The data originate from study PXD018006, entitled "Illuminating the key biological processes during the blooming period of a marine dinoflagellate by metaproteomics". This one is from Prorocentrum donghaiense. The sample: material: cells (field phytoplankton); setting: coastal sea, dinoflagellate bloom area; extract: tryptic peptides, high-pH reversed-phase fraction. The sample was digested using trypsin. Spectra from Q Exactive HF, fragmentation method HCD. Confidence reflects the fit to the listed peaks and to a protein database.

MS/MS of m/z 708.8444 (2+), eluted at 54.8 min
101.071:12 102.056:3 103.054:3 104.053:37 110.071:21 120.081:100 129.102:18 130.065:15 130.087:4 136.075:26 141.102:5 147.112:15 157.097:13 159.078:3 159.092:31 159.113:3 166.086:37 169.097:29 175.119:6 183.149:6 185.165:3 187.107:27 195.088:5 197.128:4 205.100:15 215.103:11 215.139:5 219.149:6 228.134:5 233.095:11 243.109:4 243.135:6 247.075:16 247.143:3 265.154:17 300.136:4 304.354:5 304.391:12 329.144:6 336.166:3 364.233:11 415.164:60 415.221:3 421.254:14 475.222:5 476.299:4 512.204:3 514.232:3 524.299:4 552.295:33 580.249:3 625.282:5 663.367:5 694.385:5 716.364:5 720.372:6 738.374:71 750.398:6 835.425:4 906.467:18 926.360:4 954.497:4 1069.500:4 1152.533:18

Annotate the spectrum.
immonium F: 120.08
b6: 738.37
int. PAMD: 415.16
immonium M: 104.05
y1: 166.09
b5: 552.30
immonium W: 159.09
int. PA: 169.10
int. DV-CO: 187.11
immonium H: 110.07
b10: 1152.53
b8: 906.47
y2: 265.15
int. MD: 247.08
b4: 421.25
int. DV: 215.10
b3: 364.23
int. PA-CO: 141.10
int. HG: 195.09
b7: 835.43
int. PAM: 300.14
a5: 524.30
int. PAMDV: 514.23
y2-H2O: 247.14
int. HGMW: 512.20

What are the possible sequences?
* LLHGMWPAMDVF: 99%

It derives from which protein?
Rieske domain-containing protein (PCOR1329_LOCUS39084, A0ABN9TH60, Prorocentrum cordatum), residues 987 to 998; the same sequence is also encoded elsewhere (other genes: 1).

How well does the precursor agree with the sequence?
The mass error is +0.9 ppm, as the calculated m/z is 708.8438.

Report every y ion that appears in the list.
y1 and y2.

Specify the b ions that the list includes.
b3, b4, b5, b6, b7, b8 and b10.